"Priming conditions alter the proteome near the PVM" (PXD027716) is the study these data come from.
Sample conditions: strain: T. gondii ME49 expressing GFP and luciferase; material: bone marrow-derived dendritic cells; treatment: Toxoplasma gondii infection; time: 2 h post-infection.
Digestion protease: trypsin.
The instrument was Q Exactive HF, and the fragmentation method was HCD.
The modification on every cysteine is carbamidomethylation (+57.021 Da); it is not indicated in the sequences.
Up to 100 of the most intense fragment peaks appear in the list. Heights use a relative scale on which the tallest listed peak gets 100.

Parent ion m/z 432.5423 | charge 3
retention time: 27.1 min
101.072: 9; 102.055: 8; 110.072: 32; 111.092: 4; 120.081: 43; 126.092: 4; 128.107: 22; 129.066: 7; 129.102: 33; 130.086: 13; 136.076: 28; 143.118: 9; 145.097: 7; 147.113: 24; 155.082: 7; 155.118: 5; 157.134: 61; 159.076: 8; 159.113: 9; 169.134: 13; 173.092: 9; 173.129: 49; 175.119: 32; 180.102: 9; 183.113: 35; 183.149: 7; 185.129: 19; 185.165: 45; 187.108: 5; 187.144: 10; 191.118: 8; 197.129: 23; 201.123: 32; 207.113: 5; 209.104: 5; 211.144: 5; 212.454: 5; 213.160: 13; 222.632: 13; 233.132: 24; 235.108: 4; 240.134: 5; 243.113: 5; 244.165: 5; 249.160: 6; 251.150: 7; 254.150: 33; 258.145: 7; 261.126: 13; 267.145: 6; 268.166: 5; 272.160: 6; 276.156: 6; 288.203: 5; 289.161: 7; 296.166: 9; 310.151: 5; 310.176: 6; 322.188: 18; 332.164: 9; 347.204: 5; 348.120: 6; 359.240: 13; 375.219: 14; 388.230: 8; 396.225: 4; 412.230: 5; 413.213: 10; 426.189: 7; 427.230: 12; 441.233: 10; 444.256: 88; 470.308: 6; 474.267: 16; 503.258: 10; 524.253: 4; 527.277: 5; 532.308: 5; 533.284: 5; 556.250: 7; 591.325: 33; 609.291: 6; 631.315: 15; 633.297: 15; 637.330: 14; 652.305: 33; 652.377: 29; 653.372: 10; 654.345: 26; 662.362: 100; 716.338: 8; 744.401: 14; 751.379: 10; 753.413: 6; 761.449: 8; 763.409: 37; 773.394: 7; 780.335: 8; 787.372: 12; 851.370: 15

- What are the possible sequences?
  ALM[Oxidation]LAM[Oxidation]GYHEK (almost certain)

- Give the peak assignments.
  102.055 Imm-E | 110.072 Imm-H | 129.102 y1-H2O | 130.086 y1-NH3 | 136.076 Imm-Y | 147.113 y1 | 157.134 a2 | 185.129 b2 | 207.113 y3^2 | 258.145 y2-H2O | 268.166 b3-CH4SO | 276.156 y2 | 332.164 b3 | 413.213 y3 | 426.189 y7^2 | 524.253 y9-CH4SO^2 | 556.250 y9^2 | 633.297 y5 | 716.338 y6-CH4SO | 780.335 y6 | 787.372 y7-CH4SO | 851.370 y7
Probably mixed in: QLTAHLQDVNR [z=3] - 175.119 y1 | 289.161 y2 | 388.230 y3 | 503.258 y4 | 631.315 y5 | 744.401 y6